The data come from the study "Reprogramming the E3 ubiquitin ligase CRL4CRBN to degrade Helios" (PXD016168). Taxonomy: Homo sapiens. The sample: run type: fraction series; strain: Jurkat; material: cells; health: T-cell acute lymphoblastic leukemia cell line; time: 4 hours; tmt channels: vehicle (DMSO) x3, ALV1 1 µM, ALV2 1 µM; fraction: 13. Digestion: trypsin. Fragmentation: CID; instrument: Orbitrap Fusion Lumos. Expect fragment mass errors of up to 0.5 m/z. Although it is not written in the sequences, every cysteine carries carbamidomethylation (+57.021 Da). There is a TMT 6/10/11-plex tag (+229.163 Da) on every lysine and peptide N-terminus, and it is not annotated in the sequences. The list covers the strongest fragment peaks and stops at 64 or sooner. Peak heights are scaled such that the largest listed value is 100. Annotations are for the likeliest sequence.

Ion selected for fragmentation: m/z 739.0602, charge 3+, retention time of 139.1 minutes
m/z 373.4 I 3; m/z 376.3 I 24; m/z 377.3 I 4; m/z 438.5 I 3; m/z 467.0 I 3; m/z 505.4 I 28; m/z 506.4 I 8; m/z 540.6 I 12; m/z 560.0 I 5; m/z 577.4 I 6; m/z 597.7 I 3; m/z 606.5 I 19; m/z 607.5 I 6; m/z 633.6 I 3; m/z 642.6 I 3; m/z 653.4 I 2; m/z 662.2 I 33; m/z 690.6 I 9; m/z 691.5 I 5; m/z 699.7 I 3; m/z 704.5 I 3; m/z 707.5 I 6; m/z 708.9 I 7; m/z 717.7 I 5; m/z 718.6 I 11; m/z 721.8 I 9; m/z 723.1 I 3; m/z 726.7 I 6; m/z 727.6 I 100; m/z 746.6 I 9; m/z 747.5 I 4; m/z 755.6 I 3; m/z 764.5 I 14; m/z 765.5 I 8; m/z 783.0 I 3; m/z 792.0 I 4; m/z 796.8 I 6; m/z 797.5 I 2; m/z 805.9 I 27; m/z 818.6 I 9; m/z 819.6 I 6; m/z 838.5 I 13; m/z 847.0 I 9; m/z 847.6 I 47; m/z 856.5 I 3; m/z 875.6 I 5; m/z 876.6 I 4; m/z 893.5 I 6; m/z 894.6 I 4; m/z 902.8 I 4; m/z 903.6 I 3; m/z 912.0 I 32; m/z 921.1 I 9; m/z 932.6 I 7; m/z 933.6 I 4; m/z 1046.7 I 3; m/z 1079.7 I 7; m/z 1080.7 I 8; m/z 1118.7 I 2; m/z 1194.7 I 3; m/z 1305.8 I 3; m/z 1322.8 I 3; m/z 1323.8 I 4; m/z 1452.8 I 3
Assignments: 376.3 -> y1; 377.3 -> y1 13C; 505.4 -> y2; 506.4 -> y2 13C; 540.6 -> b7++; 577.4 -> b3; 606.5 -> y3; 607.5 -> y3 13C; 642.6 -> y9++; 662.2 -> b9++; 690.6 -> b4 or y10-H2O++; 707.5 -> y4; 764.5 -> y5; 765.5 -> y5 13C; 818.6 -> b5; 819.6 -> b5 13C; 847.0 -> b13-H2O++; 875.6 -> y6-H2O; 893.5 -> y6; 894.6 -> y6 13C; 932.6 -> b6; 933.6 -> b6 13C; 1079.7 -> b7; 1305.8 -> b9-NH3; 1322.8 -> b9
Proposed peptide: AYLLQNFNEEGTTEK
Match probability: 0.99
Modified residues: only the fixed ones
Molecular formula: C93[13C]8H157N21[15N]2O32
Calculated mass: 2214.1574 Da
Intensity explained: 39%
Protein match: E3 ubiquitin-protein ligase UBR4 (UBR4, Q5T4S7)
Residues: 1175-1189
Species: Homo sapiens
Precursor neutral mass: 2214.159 Da
Residues the ladder does not order: A1-L3, L4-Q5, N8-E9